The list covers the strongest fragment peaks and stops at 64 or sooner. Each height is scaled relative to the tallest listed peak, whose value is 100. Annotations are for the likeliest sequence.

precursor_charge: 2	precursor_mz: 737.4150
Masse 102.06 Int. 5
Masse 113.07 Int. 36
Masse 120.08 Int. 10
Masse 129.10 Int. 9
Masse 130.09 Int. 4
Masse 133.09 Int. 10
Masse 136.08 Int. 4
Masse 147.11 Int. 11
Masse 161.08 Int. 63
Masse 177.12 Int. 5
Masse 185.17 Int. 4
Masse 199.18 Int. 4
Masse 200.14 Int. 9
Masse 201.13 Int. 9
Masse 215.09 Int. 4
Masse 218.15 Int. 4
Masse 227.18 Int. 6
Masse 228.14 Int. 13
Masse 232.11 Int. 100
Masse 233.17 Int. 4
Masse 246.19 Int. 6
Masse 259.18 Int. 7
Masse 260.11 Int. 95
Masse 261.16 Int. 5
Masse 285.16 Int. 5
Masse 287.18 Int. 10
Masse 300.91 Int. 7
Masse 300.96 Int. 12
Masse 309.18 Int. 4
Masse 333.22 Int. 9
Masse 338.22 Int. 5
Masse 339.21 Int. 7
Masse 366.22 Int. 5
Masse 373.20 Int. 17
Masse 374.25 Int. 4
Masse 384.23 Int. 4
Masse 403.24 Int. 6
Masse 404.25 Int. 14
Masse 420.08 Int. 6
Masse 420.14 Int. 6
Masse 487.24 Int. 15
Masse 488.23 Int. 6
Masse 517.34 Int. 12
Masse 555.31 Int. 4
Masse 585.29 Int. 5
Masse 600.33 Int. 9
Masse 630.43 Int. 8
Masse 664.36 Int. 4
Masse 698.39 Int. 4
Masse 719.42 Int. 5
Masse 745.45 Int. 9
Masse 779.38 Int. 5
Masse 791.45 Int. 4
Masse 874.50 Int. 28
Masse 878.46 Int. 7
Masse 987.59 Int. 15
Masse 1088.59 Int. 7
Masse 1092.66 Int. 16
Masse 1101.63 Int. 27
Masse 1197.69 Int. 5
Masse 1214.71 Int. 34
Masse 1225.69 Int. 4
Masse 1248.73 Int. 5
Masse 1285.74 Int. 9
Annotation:
mz,ion
147.11,y1
246.19,y2
333.22,y3
404.25,y4
517.34,y5
630.43,y6
745.45,y7
874.50,y8
987.59,y9
1101.63,y10
1214.71,y11
1285.74,y12
260.11,b2
373.20,b3
487.24,b4
600.33,b5
129.10,y1-H2O
130.09,y1-NH3
1197.69,y11-NH3
161.08,a1
232.11,a2
199.18,II-CO internal
200.14,LN-CO internal
227.18,II internal
228.14,LN internal
102.06,imm E
Likeliest peptide: (+57.02)-MALNIEDIIASVK
Estimated confidence: 85%
Next best: M(+57.02)ALNIEDIIASVK (prob. 5%)
Positional isomers that this scan does not fully resolve.
Elemental formula: C64H112N16O21S
Theoretical neutral mass: 1472.7909 Da
Precursor error: +16.7 ppm
Cleavages seen: 12 of 12
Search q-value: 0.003
Protein: Large ribosomal subunit protein bL12 (rplL, A0A1D2L462)
Position in protein: 1-13
Observed mass: 1472.815 Da
Order not fixed by the main ion series: none

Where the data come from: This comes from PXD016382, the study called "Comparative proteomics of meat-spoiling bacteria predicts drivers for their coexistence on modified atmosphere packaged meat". Experimental condition: material: bacterial cells; medium: meat simulation medium; time: exponential growth phase. Peptides were produced with trypsin as the protease. The mass spectrometer used was Q Exactive HF-X, with HCD as the fragmentation method.